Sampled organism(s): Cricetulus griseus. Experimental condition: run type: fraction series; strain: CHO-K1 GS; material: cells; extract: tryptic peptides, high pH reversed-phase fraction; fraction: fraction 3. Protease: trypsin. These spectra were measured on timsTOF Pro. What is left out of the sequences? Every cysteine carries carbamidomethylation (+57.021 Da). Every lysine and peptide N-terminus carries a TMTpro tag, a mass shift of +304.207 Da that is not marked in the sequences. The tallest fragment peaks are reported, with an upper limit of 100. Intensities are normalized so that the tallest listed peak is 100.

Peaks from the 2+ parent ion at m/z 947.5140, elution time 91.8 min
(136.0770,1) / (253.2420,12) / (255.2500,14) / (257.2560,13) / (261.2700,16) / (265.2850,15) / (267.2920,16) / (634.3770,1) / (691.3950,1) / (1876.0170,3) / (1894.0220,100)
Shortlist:
1. ETVGVGSYSVCK (60%)
Neutral mass: 1893.013 Da
Peak identities:
136.08 immonium Y
634.38 b3
691.40 b4
1894.02 prec